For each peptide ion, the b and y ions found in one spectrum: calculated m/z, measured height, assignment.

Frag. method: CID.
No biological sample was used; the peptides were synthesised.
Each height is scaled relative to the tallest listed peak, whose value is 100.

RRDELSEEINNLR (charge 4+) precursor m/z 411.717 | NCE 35
143.42 1 b3(3+)
144.61 1 y2(2+)
157.11 1 b2(2+)
175.12 4 y1
186.43 1 b4(3+)
201.63 2 y3(2+)
214.62 1 b3(2+)
224.13 1 b5(3+)
253.14 1 b6(3+)
279.14 1 b4(2+)
288.20 11 y2
296.15 1 b7(3+)
313.21 1 b2
315.19 15 y5(2+)
335.69 2 b5(2+)
376.86 23 b9(3+)
379.20 4 b6(2+)
379.71 2 y6(2+)
402.25 28 y3
414.87 1 b10(3+)
428.24 1 b3
443.72 26 b7(2+)
444.23 26 y7(2+)
487.75 1 y8(2+)
490.58 3 b12(3+)
496.59 1 y12(3+)
508.24 5 b8(2+)
516.29 100 y4
544.29 1 y9(2+)
564.79 39 b9(2+)
608.81 1 y10(2+)
621.81 5 b10(2+)
629.37 3 y5
666.33 1 y11(2+)
670.36 1 b5
678.83 4 b11(2+)
744.38 1 y12(2+)
757.40 1 b6
758.42 1 y6
886.44 1 b7

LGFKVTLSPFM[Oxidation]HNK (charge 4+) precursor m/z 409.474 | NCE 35
131.08 1 y2(2+)
147.11 3 y1
171.11 15 b2
182.42 1 y4(3+)
199.61 3 y3(2+)
223.64 3 b4(2+)
231.44 1 y5(3+)
261.16 11 y2
263.80 6 y6(3+)
273.13 4 y4(2+)
273.18 4 b5(2+)
292.81 6 y7(3+)
318.18 2 b3
323.70 8 b6(2+)
346.66 4 y5(2+)
364.18 11 y9(3+)
380.24 5 b7(2+)
395.19 88 y6(2+)
397.21 10 y10(3+)
398.21 15 y3
423.76 7 b8(2+)
438.71 61 y7(2+)
439.90 13 y11(3+)
446.28 4 b4
472.28 6 b9(2+)
488.93 100 y12(3+)
495.25 27 y8(2+)
545.34 29 b5
545.77 29 y9(2+)
545.82 29 b10(2+)
595.31 21 y10(2+)
619.34 1 b11(2+)
646.39 12 b6
659.35 6 y11(2+)
692.32 2 y5
732.89 1 y12(2+)
759.48 4 b7
761.40 1 y13(2+)
789.37 8 y6
846.51 3 b8
876.40 1 y7

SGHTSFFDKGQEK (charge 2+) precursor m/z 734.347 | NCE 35
276.16 7 y2
282.12 16 b3
309.14 2 b6(2+)
382.67 3 b7(2+)
383.17 15 b4
404.21 5 y3
426.22 5 y7(2+)
440.19 3 b8(2+)
461.24 28 y4
470.20 11 b5
504.23 5 b9(2+)
543.27 5 y9(2+)
589.33 96 y5
593.79 13 y10(2+)
617.27 23 b6
661.29 41 b12(2+)
662.32 100 y11(2+)
704.36 64 y6
764.34 11 b7
851.43 36 y7
879.36 70 b8
998.49 30 y8
1007.46 27 b9
1064.48 4 b10
1085.53 62 y9
1186.57 45 y10
1192.54 18 b11
1321.58 7 b12
1323.63 3 y11

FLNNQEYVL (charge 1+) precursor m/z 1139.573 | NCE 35
375.20 1 b3
489.25 2 b4
523.28 1 y4
617.30 9 b5
651.33 2 y5
746.35 14 b6
765.38 2 y6
879.42 4 y7
909.41 28 b7
992.50 3 y8
1008.48 100 b8

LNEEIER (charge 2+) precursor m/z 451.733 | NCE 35
175.12 9 y1
228.13 35 b2
304.16 21 y2
338.17 2 y5(2+)
357.18 14 b3
395.19 6 y6(2+)
417.25 32 y3
486.22 7 b4
546.29 29 y4
599.30 3 b5
675.33 100 y5
728.35 4 b6
789.37 19 y6

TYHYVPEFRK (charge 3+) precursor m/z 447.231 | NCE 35
147.11 1 y1
152.11 1 y2(2+)
225.64 6 y3(2+)
265.12 6 b2
283.12 1 b4(2+)
290.17 1 y4(2+)
303.21 1 y2
332.66 3 b5(2+)
338.69 40 y5(2+)
381.18 2 b6(2+)
388.23 2 y6(2+)
402.18 5 b3
450.28 1 y3
469.76 12 y7(2+)
519.24 1 b8(2+)
538.29 100 y8(2+)
565.24 4 b4
579.32 5 y4
597.29 3 b9(2+)
619.82 4 y9(2+)
664.31 12 b5
676.38 17 y5
761.36 1 b6
775.45 3 y6
890.40 2 b7
938.51 1 y7

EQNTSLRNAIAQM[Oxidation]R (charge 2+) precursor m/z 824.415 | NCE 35
258.11 19 b2
322.15 8 y2
372.15 1 b3
410.21 3 y7(2+)
415.21 4 b7(2+)
450.21 6 y3
472.23 2 b8(2+)
473.20 11 b4
488.26 9 y8(2+)
521.25 16 y4
544.80 8 y9(2+)
560.23 2 b5
564.29 5 b10(2+)
634.33 10 y5
638.84 7 y11(2+)
673.32 7 b6
695.86 21 y12(2+)
705.37 18 y6
737.36 12 b13(2+)
759.89 100 y13(2+)
819.41 1 y7
829.42 8 b7
943.46 15 b8
975.52 1 y8
1014.50 8 b9
1088.60 1 y9
1127.58 35 b10
1175.63 9 y10
1198.62 23 b11
1276.68 1 y11
1326.68 14 b12
1473.71 21 b13
1518.78 4 y13

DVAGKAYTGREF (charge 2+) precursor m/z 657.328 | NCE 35
215.10 5 b2
286.14 4 b3
295.13 1 y2
343.16 5 b4
403.71 1 b8(2+)
422.20 3 y7(2+)
432.22 1 b9(2+)
451.23 2 y3
471.26 5 b5
486.25 10 y8(2+)
508.25 15 y4
510.27 9 b10(2+)
514.76 21 y9(2+)
542.29 18 b6
550.28 32 y10(2+)
574.79 25 b11(2+)
599.81 63 y11(2+)
609.30 25 y5
705.36 5 b7
772.36 64 y6
806.40 4 b8
843.40 100 y7
863.43 1 b9
971.49 7 y8
1019.53 19 b10
1028.52 13 y9
1099.55 8 y10
1148.57 1 b11